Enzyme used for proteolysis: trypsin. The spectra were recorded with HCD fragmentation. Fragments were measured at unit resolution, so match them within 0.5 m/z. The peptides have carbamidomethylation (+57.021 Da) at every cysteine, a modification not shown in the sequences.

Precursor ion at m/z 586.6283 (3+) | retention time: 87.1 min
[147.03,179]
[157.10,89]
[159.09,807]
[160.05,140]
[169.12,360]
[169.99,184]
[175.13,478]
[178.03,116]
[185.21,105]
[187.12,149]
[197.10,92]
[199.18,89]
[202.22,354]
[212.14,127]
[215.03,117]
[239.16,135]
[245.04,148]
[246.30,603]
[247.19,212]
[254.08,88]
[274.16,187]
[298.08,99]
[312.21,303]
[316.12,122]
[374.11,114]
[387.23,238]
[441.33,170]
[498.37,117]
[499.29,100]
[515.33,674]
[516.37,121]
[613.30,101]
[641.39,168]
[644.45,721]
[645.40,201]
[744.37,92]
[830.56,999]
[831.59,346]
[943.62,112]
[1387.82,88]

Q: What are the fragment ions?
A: y2+ +VR = 274.16 | y3+ +L = 387.23 | y4+ +Q = 515.33 | y5+ +E = 644.45 | y6+ +W = 830.56 | y7+ +L = 943.62 | y11+ = 1387.82 | y4-NH3+ = 498.37 | b3-H2O+ = 254.08 | b11-H2O++ = 613.30 | a2+ = 147.03 | b2-H2O+ or y1-H2O+ = 157.10 | y1+ or b2+ = 175.13 | b7+ or y12++ = 744.37 | immonium W = 159.09 | y4+ isotope = 516.37 | y5+ isotope = 645.40 | y6+ isotope = 831.59

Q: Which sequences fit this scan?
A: SSPVDEEALWEQLVR (confident, 99%)

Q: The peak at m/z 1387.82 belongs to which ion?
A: The ion at m/z 1387.82 is y11+, corresponding to the last 11 residues (DEEALWEQLVR), charge 1+.